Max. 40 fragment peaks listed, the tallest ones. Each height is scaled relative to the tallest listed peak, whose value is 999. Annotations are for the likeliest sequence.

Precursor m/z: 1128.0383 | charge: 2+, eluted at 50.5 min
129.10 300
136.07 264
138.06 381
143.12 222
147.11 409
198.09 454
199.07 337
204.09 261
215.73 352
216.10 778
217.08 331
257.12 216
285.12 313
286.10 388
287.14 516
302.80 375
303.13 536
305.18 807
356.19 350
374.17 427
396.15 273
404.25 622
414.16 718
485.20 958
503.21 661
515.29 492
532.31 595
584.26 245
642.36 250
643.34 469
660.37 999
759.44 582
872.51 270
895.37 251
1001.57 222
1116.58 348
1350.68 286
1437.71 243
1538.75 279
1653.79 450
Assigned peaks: 147.11 [y1]; 305.18 [y3]; 404.25 [y4]; 532.31 [y5]; 660.37 [y6]; 759.44 [y7]; 872.51 [y8]; 1001.57 [y9]; 1116.58 [y10]; 1350.68 [y12]; 1437.71 [y13]; 1538.75 [y14]; 1653.79 [y15]; 217.08 [b2]; 503.21 [b5]; 129.10 [y1-H2O]; 515.29 [y5-NH3]; 642.36 [y6-H2O]; 643.34 [y6-NH3]; 199.07 [b2-H2O]; 286.10 [b3-H2O]; 414.16 [b4-H2O]; 485.20 [b5-H2O]; 584.26 [b6-H2O]; 198.09 [int SQ-H2O]; 216.10 [int SQ]; 257.12 [int QQ]; 285.12 [int SSQ-H2O]; 287.14 [int SQA]; 303.13 [int SSQ]; 356.19 [int VQQ]; 374.17 [int SSQA]; 136.07 [immonium Y]
Interpretation: ESSQAVDTSAYDELVQQVGTK - 99%
Formula: C94H151N25O39 | Calculated mass: 2254.0601 Da | Precursor error: +0.9 ppm | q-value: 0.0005 | Protein: NACHT domain protein (AFUA_1G01490, Q4WKS1) | Position in protein: 1873-1893 | Measured neutral mass: 2254.062 Da | Residues the ladder does not order: E1-S2, S3-A5, A10-Y11, G19-T20

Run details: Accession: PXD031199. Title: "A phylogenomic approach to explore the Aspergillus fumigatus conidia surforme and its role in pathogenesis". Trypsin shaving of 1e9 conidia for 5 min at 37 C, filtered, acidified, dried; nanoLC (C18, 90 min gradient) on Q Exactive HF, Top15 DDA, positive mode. Experimental condition: material: conidial surface peptides (trypsin shaving); medium: potato dextrose agar. Enzyme: trypsin. Instrument of acquisition: Q Exactive HF.